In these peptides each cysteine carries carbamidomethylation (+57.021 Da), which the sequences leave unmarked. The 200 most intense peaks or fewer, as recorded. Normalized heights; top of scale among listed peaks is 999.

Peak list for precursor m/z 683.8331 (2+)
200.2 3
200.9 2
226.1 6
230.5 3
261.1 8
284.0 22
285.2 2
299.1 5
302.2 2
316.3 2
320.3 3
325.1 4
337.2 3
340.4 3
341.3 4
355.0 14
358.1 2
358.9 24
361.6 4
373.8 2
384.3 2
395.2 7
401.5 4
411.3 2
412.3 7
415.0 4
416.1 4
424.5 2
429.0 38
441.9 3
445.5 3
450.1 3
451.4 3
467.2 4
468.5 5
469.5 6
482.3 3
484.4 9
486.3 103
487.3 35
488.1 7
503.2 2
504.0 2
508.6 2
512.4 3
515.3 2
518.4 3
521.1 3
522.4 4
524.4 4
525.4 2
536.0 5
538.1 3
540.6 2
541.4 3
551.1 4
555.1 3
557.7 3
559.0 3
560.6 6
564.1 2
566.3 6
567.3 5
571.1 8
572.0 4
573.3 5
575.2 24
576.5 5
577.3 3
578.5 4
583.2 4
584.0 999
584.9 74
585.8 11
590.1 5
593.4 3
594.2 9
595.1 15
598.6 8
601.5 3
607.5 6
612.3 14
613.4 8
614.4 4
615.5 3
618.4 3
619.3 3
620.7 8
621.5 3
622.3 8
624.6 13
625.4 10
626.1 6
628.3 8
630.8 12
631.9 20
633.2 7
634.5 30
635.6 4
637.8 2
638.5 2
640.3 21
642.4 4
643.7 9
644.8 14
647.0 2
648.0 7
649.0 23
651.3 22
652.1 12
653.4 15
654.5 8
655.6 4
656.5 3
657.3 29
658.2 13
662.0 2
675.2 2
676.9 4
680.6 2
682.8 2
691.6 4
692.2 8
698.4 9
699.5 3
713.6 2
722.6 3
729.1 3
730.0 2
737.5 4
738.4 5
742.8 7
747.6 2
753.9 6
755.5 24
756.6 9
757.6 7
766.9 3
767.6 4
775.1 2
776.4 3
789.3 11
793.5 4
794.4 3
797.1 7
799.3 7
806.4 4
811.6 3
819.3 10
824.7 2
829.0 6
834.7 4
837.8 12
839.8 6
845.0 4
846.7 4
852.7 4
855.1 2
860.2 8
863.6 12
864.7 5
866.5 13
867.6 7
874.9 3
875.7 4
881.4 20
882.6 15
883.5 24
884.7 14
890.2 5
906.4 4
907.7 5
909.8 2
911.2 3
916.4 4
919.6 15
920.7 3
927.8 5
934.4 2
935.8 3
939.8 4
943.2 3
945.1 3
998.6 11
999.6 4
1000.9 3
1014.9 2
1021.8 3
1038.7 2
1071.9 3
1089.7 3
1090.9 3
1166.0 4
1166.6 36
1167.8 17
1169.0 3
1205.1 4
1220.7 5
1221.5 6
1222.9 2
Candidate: VTPADQGPDPQNK, almost certain, 99%
Modified residues: none | Theoretical neutral mass: 1365.6525 Da | Matched intensity: 52% | Bonds covered: 5 of 12 | Precursor neutral mass: 1365.652 Da | Residues the ladder does not order: P3-D5, G7-D9, P10-K13
Assigned peaks: 486.3 -> y4; 755.5 -> y7; 883.5 -> y8; 1166.6 -> y11; 584.0 -> y11^2+; 634.5 -> y12^2+; 651.3 -> b7-H2O; 487.3 -> y4 13C; 756.6 -> y7 13C; 884.7 -> y8 13C; 1167.8 -> y11 13C

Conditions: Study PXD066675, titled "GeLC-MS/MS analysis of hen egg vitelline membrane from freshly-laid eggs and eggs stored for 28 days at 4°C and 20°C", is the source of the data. Taxon: Gallus gallus. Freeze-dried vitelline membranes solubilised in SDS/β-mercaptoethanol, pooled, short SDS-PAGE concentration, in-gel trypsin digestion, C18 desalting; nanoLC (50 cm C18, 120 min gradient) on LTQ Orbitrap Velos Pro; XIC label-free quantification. Conditions of this sample: strain: Lohmann Tradition laying hens; material: egg vitelline membrane; time: 28 days storage; treatment: storage at 4 °C. The sample was digested using trypsin. Measured on LTQ Orbitrap Velos. The fragment scans are low resolution (about ±0.5 m/z).